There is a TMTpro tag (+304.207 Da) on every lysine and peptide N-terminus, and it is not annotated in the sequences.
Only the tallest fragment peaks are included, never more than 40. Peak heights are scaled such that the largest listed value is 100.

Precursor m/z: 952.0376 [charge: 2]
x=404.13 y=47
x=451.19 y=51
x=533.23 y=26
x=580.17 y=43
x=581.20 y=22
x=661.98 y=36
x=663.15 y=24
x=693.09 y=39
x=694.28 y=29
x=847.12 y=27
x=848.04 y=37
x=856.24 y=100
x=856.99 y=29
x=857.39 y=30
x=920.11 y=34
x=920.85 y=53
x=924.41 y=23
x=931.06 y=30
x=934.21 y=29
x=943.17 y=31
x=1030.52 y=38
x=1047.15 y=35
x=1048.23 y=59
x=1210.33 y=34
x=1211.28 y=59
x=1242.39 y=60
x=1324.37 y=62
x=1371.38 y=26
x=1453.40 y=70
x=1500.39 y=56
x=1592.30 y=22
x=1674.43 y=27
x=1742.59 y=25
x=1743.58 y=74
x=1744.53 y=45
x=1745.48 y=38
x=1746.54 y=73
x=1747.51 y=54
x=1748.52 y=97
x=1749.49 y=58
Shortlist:
1) VEEGQTVYIEK, probability 99%
Chemical formula: C73[13C]14H141N15[15N]4O27 | Calculated mass: 1902.0595 Da | Precursor mass error: +0.6 ppm | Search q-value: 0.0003 | Neutral mass: 1902.061 Da | Order not shown by the fragments: G4-Q5, T6-V7
Peaks accounted for:
m/z 404.13: b1
m/z 451.19: y1
m/z 533.23: b2
m/z 580.17: y2
m/z 581.20: y2 iso1
m/z 661.98: b3
m/z 693.09: y3
m/z 847.12: b5
m/z 856.24: y4
m/z 943.17: prec-H2O^2
m/z 1047.15: b7
m/z 1210.33: b8

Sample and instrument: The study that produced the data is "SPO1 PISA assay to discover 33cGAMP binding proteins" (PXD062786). Sampled organism(s): Bacillus phage SPO1. Sample conditions: material: phage-infected cell lysate; extract: soluble protein after heat treatment (PISA); multiplexed conditions: buffer control, 3′3′-cGAMP 200 µM, 3′3′-cGG 200 µM; heat gradient 48–58 °C. Protein digestion was performed with trypsin. Precursors were fragmented using CID; instrument: Orbitrap Eclipse. Fragment m/z values are accurate only to about 0.5.